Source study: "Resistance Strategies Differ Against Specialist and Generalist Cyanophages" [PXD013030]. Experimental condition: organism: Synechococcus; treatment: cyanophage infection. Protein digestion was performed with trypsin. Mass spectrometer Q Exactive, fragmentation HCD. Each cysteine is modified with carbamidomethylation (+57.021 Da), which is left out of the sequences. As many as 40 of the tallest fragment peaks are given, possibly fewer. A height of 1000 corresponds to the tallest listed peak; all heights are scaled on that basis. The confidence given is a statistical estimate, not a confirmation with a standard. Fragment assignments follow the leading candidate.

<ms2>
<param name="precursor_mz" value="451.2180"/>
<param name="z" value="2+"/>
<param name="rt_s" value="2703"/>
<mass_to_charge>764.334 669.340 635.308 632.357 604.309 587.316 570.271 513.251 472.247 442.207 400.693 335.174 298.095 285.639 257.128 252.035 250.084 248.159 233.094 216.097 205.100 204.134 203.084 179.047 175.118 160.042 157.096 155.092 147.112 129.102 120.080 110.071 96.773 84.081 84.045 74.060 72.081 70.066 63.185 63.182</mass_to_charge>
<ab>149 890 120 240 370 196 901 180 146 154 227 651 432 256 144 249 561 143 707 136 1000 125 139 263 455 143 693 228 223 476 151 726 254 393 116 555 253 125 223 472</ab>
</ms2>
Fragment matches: 72.081 is Imm-V, 74.060 is a(1), 110.071 is Imm-H, 129.102 is internal-VG-CO, 157.096 is internal-VG, 175.118 is y(1), 205.100 is a(2), 233.094 is b(2), 257.128 is y(4)++, 285.639 is y(5)++, 335.174 is y(6)++, 400.693 is y(7)++, 442.207 is precursor-H2O++, 513.251 is y(4), 570.271 is y(5), 669.340 is y(6)
Top candidate: TMVGHNSR
Estimated confidence: almost certain
Modifications: none | Formula: C35H60N14O12S | Error: -2.4 ppm | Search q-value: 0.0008 | Order taken from the database: H5-S7